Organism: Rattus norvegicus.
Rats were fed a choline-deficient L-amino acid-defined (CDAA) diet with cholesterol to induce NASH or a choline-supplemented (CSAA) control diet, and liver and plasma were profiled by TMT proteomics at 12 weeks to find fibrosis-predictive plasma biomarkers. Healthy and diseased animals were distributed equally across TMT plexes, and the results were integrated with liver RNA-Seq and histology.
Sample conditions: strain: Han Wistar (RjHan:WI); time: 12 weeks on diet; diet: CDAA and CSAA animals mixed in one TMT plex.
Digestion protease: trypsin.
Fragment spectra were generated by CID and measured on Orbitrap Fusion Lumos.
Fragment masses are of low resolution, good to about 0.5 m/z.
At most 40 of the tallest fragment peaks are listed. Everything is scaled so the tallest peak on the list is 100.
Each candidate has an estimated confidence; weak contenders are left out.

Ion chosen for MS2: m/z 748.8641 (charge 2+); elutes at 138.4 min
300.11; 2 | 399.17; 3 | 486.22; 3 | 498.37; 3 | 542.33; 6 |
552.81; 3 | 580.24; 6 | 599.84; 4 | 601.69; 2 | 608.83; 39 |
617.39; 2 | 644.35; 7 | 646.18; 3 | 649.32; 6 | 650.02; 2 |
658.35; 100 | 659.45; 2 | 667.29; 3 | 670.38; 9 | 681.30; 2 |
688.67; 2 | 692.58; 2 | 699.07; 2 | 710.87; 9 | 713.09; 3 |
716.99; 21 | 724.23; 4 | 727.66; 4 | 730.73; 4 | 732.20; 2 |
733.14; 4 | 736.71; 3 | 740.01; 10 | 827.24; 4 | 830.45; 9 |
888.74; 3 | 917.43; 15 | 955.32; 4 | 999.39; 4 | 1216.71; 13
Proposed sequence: [TMT6plex]-AGALQC[Carbamidomethyl]SPSDVY
Match confidence: 90%
Lower-ranked matches: nothing close
PTMs: a TMT 6/10/11-plex tag on the N-terminus and carbamidomethylation on C6
Formula: C61[13C]4H102N15[15N]O22S
Precursor mass error: -2.9 ppm
Intensity explained: 26%
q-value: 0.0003
Precursor neutral mass: 1495.714 Da
Order not shown by the fragments: A1-L4, P8-D10, V11-Y12
What each peak is:
542.33 b4+
580.24 y5+
649.32 y6-H2O+
667.29 y6+
670.38 b5+
740.01 prec-H2O++
827.24 y7+
830.45 b6+
917.43 b7+
955.32 y8+
1216.71 b10+